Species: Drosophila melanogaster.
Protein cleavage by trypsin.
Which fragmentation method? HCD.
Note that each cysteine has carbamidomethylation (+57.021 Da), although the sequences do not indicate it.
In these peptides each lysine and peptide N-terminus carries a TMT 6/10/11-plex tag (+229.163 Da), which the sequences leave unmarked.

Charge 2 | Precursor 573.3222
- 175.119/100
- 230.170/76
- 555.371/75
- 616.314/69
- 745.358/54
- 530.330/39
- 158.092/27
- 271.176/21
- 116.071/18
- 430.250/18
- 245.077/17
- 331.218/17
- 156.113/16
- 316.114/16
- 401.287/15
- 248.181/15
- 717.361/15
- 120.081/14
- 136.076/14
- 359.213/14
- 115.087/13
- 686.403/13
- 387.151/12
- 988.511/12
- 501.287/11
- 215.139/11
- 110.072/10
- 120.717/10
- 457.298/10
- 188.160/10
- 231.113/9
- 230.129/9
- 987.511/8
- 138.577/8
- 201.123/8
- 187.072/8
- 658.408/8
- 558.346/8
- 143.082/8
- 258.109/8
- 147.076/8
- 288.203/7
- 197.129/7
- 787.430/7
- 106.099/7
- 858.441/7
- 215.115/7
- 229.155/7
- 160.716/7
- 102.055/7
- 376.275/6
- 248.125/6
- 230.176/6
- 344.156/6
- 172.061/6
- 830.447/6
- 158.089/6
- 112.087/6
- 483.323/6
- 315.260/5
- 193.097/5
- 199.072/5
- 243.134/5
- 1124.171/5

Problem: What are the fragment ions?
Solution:
* 102.055 = immonium E
* 112.087 = immonium R-NH3
* 115.087 = AA-CO internal
* 143.082 = AA internal
* 158.092 = y1-NH3+
* 175.119 = y1+
* 187.072 = AD internal
* 215.139 = EI-CO internal
* 230.170 = intact tag
* 243.134 = EI internal
* 245.077 = DE internal
* 258.109 = AAD internal
* 271.176 = y2-NH3+
* 288.203 = y2+
* 316.114 = ADE internal
* 331.218 = a1+
* 359.213 = b1+
* 387.151 = AADE internal
* 401.287 = y3+
* 430.250 = b2+
* 501.287 = b3+
* 530.330 = y4+
* 616.314 = b4+
* 717.361 = a5+
* 745.358 = b5+
* 787.430 = y7+
* 830.447 = a6+
* 858.441 = b6+

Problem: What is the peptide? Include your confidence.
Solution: EAADEILR
Match probability: 99%
Alternatives: none

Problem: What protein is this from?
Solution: Structural maintenance of chromosomes protein (SMC1, Q9VCD8), residues 280 to 287.